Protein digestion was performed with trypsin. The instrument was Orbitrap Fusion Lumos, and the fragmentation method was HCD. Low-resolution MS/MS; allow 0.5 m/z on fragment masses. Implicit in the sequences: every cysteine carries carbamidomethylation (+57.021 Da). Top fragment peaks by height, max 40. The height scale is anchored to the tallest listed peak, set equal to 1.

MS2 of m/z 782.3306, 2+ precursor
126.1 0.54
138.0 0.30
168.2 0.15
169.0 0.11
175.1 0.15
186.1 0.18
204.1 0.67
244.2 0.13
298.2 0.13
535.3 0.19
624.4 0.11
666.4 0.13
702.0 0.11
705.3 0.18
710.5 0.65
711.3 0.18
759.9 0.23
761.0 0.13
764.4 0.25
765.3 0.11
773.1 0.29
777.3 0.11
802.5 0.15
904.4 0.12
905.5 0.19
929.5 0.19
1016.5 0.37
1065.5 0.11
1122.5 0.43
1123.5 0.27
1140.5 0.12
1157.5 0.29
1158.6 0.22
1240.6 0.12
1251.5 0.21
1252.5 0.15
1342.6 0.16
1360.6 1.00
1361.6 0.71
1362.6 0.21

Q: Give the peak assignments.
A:
175.1 y1
705.3 y6
905.5 y8
1065.5 y9
1122.5 y10
1251.5 y11
710.5 y13++
773.1 parent-H2O++
1123.5 y10 isotope
1252.5 y11 isotope

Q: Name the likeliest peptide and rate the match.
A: GSPAEGCAEAEGCLR 99%

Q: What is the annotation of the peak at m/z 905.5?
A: m/z 905.5: y8, the last 8 residues (AEAEGCLR), charge 1+.